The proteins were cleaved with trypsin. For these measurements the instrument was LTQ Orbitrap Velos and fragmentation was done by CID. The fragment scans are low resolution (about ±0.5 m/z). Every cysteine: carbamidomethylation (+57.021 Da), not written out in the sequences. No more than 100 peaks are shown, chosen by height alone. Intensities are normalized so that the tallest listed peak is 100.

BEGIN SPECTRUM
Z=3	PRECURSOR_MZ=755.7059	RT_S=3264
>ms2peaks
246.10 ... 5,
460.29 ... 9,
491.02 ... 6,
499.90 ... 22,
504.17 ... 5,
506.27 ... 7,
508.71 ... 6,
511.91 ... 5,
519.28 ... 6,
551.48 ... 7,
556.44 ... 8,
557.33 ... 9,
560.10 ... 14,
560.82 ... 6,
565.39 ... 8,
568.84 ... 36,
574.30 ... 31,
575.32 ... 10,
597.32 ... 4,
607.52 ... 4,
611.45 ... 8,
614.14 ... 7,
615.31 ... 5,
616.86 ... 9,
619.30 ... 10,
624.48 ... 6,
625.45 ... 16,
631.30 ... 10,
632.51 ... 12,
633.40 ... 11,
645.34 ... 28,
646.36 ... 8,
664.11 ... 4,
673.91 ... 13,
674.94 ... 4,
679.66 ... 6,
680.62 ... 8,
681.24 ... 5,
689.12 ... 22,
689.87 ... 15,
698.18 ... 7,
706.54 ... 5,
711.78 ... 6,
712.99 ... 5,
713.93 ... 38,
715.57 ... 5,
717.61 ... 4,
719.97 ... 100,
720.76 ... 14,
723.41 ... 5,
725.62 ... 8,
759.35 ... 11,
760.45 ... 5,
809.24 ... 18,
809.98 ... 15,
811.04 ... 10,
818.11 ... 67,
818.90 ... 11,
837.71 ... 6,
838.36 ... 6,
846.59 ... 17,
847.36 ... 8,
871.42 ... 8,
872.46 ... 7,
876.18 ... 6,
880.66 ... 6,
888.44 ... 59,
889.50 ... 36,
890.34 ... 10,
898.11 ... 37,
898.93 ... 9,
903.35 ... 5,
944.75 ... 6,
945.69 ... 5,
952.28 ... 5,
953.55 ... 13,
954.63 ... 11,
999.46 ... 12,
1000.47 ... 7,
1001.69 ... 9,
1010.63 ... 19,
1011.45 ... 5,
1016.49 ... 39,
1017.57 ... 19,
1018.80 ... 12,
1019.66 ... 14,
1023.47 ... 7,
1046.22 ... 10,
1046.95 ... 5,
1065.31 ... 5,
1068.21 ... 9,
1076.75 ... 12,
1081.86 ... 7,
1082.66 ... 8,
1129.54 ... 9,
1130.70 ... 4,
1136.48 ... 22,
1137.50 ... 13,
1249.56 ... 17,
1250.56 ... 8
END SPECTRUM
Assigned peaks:
mz,ion
246.10,y2 +AR
460.29,y4 +TL
574.30,y5 +N
645.34,y6 +A
759.35,y7 +N
888.44,y8 +E
1016.49,y9 +Q
508.71,y9 2+
1129.54,y10 +I
565.39,y10 2+
818.11,y15 2+
898.11,y16 2+ +C
1076.75,y19 2+ +DNQ
631.30,b5
952.28,b8 +PSH
1136.48,b10 +LA
568.84,b10 2+
1249.56,b11 +I
625.45,b11 2+
846.59,b15 2+
903.35,b16 2+ +N
1010.63,b18 2+ +TL
1046.22,b19 2+ +A
871.42,y8-NH3
999.46,y9-NH3
1001.69,b18-H2O 2+
575.32,y5 isotope
646.36,y6 isotope
889.50,y8 isotope
1000.47,y9-NH3 isotope
1017.57,y9 isotope
1130.70,y10 isotope
1137.50,b10 isotope
1250.56,b11 isotope
Leading candidate: IDNQCPSHLAIQENANTLAR
Probability: 99%
Mods: only the fixed ones
Elemental formula: C93H153N31O33S
Calculated mass: 2264.0968 Da
Precursor mass error: -0.4 ppm
Share of listed intensity explained: 48%
Backbone bonds with an ion: 13 of 19
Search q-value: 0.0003